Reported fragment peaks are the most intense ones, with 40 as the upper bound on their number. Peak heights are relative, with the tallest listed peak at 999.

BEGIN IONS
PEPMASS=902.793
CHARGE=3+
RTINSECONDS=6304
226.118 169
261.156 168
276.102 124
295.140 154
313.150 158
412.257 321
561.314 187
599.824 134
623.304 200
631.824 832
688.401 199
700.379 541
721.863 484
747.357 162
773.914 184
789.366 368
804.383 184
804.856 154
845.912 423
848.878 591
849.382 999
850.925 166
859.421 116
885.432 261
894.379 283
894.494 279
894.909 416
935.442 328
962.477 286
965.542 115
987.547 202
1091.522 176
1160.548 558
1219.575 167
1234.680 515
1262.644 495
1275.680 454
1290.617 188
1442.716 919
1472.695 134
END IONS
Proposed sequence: MH[+57.0215]PISPGSAPQPSQPTAAPTAAAAPPAK
Assignment confidence: 30%
Not ruled out: [+57.0215]-MHPISPGSAPQPSQPTAAPTAAAAPPAK (prob. 5%)
Peak assignments, assuming the first:
295.14 internal-QPS-H2O
313.15 internal-QPS
412.26 y(4)
623.30 b(5)
773.91 y(17)++
894.49 y(10)
935.44 b(9)
965.54 y(11)
1160.55 b(11)
1234.68 y(14)
1472.70 b(14)

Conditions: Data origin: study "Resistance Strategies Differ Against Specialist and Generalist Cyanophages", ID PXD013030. Cleavage enzyme: trypsin. Mass spectrometer Q Exactive, fragmentation HCD.